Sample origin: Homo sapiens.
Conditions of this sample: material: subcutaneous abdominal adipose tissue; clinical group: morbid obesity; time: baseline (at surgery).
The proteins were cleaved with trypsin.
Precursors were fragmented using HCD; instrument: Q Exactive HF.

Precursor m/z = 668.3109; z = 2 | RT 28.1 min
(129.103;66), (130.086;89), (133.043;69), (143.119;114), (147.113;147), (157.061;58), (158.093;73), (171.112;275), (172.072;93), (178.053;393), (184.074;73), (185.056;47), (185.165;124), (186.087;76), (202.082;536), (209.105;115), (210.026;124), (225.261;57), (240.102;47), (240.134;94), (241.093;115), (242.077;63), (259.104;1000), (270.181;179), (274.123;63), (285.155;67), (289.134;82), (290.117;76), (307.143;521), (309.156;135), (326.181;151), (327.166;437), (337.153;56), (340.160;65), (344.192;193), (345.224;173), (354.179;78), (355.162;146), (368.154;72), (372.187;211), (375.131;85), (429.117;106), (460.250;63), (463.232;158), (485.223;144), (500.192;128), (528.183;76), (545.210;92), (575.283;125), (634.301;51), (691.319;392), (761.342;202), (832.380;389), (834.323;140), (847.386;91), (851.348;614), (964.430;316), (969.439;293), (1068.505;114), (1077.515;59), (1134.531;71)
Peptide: SNGLIC[+57.0215]GGNGVC[+57.0215]K - very high, 99%
Modified residues: carbamidomethylation on C6 and carbamidomethylation on C12 | Formula: C52H90N18O19S2 | Precursor mass error: +0.1 ppm | Bonds covered: 9 of 12 | Source protein: Integrin beta-1 (ITGB1, P05556) | Position in protein: 563-575 | Precursor neutral mass: 1334.607 Da | Order not shown by the fragments: S1-N2, G8-N9, G10-V11
Peak labels:
* 147.113 = y_1
* 307.143 = y_2
* 463.232 = y_4
* 634.301 = y_6
* 691.319 = y_7
* 851.348 = y_8
* 964.430 = y_9
* 1077.515 = y_10
* 1134.531 = y_11
* 202.082 = b_2
* 259.104 = b_3
* 372.187 = b_4
* 129.103 = y_1-18
* 130.086 = y_1-17
* 289.134 = y_2-18
* 290.117 = y_2-17
* 834.323 = y_8-17
* 184.074 = b_2-18
* 185.056 = b_2-17
* 241.093 = b_3-18
* 242.077 = b_3-17
* 354.179 = b_4-18
* 355.162 = b_4-17
* 344.192 = a_4
* 143.119 = int(GL-28)
* 171.112 = int(GL)
* 172.072 = int(NG)
* 274.123 = int(IC[+57.0215])
* 285.155 = int(NGL)
* 133.043 = immonium C(cam)